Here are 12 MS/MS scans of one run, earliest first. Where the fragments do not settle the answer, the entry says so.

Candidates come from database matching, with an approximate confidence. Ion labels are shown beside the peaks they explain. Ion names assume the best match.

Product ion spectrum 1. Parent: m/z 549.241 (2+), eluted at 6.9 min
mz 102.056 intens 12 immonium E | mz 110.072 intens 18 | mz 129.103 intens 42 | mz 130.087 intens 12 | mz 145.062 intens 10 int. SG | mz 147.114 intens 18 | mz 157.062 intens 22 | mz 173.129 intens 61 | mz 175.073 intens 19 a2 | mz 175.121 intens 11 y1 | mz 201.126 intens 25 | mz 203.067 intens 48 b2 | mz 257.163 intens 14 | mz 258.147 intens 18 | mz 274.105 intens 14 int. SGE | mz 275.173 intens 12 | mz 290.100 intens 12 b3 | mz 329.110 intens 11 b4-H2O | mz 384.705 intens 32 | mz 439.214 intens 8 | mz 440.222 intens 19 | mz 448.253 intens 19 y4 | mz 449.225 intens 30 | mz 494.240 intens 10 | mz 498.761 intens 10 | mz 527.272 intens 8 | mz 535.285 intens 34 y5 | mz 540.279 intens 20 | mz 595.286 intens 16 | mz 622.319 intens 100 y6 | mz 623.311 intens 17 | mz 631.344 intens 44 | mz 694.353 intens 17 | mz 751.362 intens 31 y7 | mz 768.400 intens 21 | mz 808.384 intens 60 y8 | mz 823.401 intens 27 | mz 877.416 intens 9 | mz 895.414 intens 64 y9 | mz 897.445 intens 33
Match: SDSGESSSVSR 99%
Modified residues: none
Monoisotopic mass: 1096.4633 Da
Bond coverage: 7 of 10

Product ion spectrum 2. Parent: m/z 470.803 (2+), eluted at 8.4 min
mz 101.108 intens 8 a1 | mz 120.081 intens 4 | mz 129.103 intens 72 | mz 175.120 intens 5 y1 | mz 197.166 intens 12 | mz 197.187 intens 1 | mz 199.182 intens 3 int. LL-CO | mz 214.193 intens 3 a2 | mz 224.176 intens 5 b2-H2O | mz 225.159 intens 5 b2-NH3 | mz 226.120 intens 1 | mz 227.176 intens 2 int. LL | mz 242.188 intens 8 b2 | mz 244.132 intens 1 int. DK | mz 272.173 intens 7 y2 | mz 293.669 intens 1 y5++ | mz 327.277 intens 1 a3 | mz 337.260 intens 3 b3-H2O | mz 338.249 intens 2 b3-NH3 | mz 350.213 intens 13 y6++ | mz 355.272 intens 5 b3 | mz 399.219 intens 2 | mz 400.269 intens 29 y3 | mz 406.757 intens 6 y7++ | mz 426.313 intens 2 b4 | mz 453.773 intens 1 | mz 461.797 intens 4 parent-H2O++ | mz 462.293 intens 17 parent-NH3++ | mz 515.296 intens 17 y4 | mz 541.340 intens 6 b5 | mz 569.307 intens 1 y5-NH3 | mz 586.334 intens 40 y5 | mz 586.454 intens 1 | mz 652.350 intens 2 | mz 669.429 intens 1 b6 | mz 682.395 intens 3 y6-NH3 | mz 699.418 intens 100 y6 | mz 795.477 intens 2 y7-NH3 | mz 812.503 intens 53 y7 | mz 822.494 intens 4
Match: KLLADKPR 99%
Modified residues: none
Monoisotopic mass: 939.5866 Da
Bond coverage: 7 of 7

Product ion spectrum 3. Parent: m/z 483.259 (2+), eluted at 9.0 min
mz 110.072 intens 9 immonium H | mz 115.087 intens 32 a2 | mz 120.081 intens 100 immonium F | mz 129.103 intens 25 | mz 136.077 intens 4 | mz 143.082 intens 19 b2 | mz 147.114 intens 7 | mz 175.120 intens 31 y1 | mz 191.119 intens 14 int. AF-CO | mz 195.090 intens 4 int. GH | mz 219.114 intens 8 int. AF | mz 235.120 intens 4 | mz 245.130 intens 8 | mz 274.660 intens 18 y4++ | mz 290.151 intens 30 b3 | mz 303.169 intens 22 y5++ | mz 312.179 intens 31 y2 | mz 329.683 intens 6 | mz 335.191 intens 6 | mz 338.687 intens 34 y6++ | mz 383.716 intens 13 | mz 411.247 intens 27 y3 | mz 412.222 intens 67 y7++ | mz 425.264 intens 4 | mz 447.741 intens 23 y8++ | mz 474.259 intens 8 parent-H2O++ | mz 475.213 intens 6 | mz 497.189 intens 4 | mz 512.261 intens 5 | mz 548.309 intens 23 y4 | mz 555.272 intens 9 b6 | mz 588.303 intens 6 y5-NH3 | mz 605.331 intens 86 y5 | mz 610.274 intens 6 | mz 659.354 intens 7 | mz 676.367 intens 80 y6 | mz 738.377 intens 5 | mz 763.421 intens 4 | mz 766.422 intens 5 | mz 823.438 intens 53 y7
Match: AAFAGHVHR 99%
Modified residues: none
Monoisotopic mass: 964.4991 Da
Bond coverage: 8 of 8

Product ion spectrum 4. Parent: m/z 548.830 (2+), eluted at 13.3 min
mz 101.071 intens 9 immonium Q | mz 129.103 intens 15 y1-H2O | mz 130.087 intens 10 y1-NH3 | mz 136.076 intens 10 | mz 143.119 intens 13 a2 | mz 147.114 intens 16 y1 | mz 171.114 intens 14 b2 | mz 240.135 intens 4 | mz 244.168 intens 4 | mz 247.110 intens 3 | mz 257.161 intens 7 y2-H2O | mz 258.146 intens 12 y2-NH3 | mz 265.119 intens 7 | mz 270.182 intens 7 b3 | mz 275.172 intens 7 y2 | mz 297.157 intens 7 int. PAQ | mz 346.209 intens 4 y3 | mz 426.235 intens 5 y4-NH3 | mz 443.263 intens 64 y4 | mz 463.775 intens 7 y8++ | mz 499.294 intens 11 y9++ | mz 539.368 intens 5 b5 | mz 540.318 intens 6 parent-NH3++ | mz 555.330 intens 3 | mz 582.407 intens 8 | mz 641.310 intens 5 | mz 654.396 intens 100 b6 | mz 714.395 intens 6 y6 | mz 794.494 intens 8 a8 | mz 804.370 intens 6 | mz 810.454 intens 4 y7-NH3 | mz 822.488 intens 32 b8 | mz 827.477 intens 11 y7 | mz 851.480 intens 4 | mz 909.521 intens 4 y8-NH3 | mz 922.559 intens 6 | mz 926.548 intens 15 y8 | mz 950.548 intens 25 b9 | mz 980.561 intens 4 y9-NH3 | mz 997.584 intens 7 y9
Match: VAVLRDPAQK 99%
Modified residues: none
Monoisotopic mass: 1095.6400 Da
Bond coverage: 9 of 9

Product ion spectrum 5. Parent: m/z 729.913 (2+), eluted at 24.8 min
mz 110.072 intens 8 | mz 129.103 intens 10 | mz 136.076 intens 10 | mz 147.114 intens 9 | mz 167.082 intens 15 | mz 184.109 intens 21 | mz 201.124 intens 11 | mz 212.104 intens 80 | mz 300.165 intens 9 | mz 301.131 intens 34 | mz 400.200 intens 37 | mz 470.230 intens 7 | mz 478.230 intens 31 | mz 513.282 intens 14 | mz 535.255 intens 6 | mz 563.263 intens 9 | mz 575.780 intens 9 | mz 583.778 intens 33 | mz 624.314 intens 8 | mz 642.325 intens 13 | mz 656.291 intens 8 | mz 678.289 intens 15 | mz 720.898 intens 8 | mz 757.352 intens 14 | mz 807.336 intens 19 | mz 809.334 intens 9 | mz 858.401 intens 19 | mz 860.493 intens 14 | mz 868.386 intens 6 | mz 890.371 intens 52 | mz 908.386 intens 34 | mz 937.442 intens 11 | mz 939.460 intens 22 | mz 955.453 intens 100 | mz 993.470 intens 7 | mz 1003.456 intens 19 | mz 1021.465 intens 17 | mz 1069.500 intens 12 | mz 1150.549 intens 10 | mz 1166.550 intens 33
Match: not identified

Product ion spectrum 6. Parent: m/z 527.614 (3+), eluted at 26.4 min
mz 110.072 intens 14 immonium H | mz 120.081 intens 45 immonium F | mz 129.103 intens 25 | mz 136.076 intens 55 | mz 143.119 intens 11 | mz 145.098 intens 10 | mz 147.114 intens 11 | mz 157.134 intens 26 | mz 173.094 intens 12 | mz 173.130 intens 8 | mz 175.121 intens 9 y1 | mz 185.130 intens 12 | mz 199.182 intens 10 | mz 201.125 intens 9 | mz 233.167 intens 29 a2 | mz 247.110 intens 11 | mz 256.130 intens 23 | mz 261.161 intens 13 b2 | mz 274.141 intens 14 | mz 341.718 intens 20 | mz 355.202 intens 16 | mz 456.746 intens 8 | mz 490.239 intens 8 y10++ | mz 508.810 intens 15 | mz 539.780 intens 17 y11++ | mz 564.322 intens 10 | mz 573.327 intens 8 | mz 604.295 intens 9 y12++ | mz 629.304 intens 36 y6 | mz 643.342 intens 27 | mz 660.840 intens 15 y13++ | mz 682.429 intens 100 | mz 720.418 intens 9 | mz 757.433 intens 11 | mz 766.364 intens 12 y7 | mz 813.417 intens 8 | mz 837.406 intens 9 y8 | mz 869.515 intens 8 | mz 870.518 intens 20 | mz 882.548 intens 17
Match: FLLEVAAAHPGDQGR 99%
Modified residues: none
Monoisotopic mass: 1579.8107 Da
Bond coverage: 8 of 14

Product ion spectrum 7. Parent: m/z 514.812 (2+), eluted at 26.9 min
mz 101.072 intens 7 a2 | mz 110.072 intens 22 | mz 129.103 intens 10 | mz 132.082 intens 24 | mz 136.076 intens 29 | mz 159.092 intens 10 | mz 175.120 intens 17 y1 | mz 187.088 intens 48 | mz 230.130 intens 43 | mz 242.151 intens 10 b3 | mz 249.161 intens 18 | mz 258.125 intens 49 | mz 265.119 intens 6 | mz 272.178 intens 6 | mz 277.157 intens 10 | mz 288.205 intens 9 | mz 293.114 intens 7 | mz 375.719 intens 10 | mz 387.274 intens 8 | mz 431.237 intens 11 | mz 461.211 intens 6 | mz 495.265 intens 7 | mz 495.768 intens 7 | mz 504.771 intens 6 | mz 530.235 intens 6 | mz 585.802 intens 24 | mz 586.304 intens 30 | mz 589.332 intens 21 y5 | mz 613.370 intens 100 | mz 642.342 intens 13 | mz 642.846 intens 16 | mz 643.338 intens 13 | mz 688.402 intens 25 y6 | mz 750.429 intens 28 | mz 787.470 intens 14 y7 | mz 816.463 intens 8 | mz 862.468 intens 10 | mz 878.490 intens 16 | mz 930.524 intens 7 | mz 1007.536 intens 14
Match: AGIVVAELTR 90%
Modified residues: none
Monoisotopic mass: 1027.6026 Da
Bond coverage: 4 of 9
Looks chimeric with: AWIYEQHPELVR/3 at m/z 514.27, with 258.125 [b2], 387.274 [y3], 613.370 [y5], 750.429 [y6], 878.490 [y7], 1007.536 [y8]

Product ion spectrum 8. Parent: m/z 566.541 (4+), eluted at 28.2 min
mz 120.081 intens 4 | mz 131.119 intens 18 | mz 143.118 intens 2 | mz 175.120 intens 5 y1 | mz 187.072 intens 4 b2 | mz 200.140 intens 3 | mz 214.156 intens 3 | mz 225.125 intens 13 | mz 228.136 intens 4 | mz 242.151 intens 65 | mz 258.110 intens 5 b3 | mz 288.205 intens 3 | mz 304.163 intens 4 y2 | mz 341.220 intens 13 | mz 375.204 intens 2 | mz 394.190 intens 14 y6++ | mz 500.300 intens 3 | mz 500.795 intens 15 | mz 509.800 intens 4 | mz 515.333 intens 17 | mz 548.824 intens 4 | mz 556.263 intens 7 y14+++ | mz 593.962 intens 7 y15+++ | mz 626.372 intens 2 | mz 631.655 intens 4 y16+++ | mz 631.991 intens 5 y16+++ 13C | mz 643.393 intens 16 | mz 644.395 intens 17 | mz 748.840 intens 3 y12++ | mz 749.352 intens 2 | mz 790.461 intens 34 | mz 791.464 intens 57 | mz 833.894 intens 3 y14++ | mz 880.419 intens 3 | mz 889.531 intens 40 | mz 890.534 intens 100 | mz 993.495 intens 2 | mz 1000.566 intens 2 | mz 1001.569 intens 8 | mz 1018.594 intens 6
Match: GEALLLGLPDERPDPDRDER 90%
Modified residues: none
Monoisotopic mass: 2262.1240 Da
Bond coverage: 9 of 19
Looks chimeric with: IQVFQGAVLR/2 at m/z 565.84, with 242.151 [b2], 288.205 [y2], 341.220 [b3], 515.333 [y5], 643.393 [y6], 790.461 [y7], 889.531 [y8]

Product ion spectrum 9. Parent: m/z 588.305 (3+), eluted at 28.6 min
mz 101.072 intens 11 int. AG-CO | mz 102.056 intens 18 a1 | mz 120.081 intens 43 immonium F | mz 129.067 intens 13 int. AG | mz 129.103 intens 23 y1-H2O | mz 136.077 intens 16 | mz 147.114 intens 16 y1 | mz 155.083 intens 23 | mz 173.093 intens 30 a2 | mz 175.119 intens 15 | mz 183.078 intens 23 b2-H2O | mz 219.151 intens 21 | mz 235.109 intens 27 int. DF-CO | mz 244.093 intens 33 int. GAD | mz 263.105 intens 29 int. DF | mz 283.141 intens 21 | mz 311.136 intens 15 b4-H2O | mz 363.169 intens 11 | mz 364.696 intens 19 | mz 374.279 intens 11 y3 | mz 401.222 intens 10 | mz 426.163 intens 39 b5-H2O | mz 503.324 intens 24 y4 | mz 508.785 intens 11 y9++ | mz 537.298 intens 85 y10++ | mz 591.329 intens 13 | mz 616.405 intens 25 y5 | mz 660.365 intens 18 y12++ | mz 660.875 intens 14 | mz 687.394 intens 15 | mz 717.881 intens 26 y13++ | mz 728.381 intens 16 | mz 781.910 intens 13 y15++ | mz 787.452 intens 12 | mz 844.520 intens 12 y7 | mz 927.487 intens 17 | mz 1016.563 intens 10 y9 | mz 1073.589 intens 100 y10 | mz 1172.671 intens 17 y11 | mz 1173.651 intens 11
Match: EAGADFVGGDDLIEKVK 99%
Modified residues: none
Monoisotopic mass: 1761.8785 Da
Bond coverage: 11 of 16

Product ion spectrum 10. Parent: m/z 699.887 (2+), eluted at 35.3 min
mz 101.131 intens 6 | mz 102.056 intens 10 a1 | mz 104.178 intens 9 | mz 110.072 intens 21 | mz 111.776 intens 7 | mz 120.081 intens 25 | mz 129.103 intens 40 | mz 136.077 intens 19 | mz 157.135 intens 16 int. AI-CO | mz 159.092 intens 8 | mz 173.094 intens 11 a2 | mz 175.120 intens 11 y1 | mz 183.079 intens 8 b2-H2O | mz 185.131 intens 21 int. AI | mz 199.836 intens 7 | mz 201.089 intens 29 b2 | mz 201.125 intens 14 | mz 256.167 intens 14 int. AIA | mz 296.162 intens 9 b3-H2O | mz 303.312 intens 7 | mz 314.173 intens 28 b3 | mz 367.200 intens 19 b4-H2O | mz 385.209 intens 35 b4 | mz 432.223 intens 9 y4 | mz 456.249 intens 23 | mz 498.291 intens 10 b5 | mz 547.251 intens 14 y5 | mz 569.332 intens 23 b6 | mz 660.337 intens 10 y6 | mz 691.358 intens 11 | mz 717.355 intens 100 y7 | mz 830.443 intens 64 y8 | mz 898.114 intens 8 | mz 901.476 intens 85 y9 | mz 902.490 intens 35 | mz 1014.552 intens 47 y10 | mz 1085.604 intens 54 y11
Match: EAIALALGLDEAGR 99%
Modified residues: none
Monoisotopic mass: 1397.7514 Da
Bond coverage: 10 of 13

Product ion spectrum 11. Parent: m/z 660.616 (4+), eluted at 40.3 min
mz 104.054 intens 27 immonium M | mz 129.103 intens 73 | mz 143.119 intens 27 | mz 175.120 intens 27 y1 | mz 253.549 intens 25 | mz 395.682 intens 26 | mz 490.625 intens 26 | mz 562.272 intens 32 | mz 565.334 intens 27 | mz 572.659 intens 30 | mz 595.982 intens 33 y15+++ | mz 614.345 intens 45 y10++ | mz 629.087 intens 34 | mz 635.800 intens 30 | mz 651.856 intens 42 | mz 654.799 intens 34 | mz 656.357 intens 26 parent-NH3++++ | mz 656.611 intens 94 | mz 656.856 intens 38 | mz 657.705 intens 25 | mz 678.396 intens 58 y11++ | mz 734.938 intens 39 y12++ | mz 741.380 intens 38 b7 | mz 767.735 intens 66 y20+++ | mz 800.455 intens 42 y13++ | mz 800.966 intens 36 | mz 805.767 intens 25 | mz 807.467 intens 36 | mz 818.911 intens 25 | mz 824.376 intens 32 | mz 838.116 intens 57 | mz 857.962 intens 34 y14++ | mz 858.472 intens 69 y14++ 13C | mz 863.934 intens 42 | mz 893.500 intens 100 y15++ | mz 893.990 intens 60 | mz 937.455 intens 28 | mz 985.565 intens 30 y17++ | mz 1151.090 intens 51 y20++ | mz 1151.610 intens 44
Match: KPISDEAIADMLKDELQINIARR 90%
Modified residues: none
Monoisotopic mass: 2638.4112 Da
Bond coverage: 10 of 22

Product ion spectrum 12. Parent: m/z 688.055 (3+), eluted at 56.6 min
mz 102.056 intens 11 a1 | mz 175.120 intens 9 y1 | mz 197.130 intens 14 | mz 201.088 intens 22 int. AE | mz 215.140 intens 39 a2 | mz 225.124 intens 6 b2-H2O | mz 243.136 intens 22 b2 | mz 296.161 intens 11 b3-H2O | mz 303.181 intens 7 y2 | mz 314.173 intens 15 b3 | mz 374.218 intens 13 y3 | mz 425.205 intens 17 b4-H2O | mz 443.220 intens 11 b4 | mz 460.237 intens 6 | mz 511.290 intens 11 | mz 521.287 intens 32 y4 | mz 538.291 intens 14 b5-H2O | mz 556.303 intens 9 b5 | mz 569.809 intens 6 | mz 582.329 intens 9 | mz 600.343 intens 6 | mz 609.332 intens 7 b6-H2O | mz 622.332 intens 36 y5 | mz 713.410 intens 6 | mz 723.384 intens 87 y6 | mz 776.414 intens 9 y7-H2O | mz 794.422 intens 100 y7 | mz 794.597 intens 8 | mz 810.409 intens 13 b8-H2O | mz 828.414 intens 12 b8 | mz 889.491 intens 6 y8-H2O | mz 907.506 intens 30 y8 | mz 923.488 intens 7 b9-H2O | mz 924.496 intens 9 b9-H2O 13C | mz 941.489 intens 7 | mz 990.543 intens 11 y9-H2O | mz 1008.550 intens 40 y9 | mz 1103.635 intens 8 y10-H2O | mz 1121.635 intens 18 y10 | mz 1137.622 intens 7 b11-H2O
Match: ELAELANSLLTLATTFAQR 90%
Modified residues: none
Monoisotopic mass: 2061.1106 Da
Bond coverage: 15 of 18

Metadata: Conditions of this sample: material: cells; genotype: wild type; treatment: electron donor: methanol; dose: 20 mM; medium: sulfate basal medium with cobalt and vitamin B12; time: mid-exponential phase. The peptides result from digestion with trypsin. Acquisition: HCD on Orbitrap Exploris 480.